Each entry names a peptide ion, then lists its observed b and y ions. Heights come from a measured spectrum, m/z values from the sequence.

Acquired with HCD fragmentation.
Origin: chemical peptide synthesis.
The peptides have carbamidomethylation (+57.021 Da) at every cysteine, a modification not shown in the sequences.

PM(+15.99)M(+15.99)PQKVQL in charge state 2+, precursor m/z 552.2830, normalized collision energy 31
* 132.1019: 12 y1
* 245.0954: 100 b2
* 260.1605: 52 y2
* 359.2289: 10 y3
* 392.1308: 68 b3
* 422.7064: 25 b7++
* 486.7357: 28 b8++
* 487.3239: 20 y4
* 503.7567: 9 y8++
* 615.3824: 8 y5
* 617.2422: 83 b5
* 712.4352: 89 y6
* 745.3372: 28 b6
* 844.4056: 26 b7
* 859.4706: 26 y7
* 1006.5060: 10 y8

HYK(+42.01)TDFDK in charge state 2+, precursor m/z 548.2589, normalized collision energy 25
* 147.1128: 56 y1
* 262.1397: 27 y2
* 301.1295: 62 b2
* 344.1585: 3 b5++
* 409.2082: 72 y3
* 471.2350: 11 b3
* 479.7295: 18 y7++
* 572.2827: 7 b4
* 625.2828: 17 y5
* 687.3097: 78 b5
* 795.3883: 79 y6
* 834.3781: 21 b6
* 949.4050: 75 b7
* 958.4517: 100 y7

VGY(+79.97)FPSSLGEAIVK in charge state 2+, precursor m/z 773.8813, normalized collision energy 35
* 147.1128: 7 y1
* 157.0972: 9 b2
* 246.1812: 9 y2
* 359.2653: 3 y3
* 400.1268: 100 b3
* 430.3024: 11 y4
* 500.7873: 8 y10++
* 547.1953: 10 b4
* 559.3450: 3 y5
* 574.3215: 3 y11++
* 616.3665: 13 y6
* 644.2480: 1 b5
* 729.4505: 6 y7
* 816.4825: 8 y8
* 903.5146: 14 y9
* 1000.5673: 56 y10
* 1147.6357: 7 y11
* 1447.6869: 1 y13

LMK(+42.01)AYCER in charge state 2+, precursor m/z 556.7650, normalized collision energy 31
* 175.1190: 8 y1
* 245.1318: 8 b2
* 304.1616: 4 y2
* 415.2374: 18 b3
* 434.7027: 22 y6++
* 464.1922: 13 y3
* 486.2745: 2 b4
* 500.2230: 15 y7++
* 627.2555: 47 y4
* 698.2927: 100 y5
* 868.3982: 93 y6
* 999.4387: 16 y7

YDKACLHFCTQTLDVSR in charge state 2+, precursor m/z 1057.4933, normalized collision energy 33
* 175.1190: 25 y1
* 262.1510: 12 y2
* 361.2194: 67 y3
* 476.2463: 13 y4
* 478.2296: 28 b4
* 638.2603: 16 b5
* 682.3248: 16 y11++
* 751.3444: 28 b6
* 818.8821: 16 y13++
* 854.4007: 51 y14++
* 888.4033: 46 b7
* 918.4482: 55 y15++
* 919.4843: 29 y8
* 1035.4717: 33 b8
* 1079.5150: 71 y9
* 1226.5834: 99 y10
* 1363.6423: 100 y11
* 1476.7263: 15 y12
* 1636.7571: 12 y13

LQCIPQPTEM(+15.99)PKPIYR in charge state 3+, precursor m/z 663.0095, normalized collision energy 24
* 242.1499: 20 b2
* 402.1806: 20 b3
* 515.2646: 8 b4
* 548.3191: 2 y4
* 624.3263: 15 y10++
* 688.3556: 1 y11++
* 736.8820: 100 y12++
* 773.4669: 1 y6
* 793.4240: 12 y13++
* 873.4393: 32 y14++
* 1247.6453: 4 y10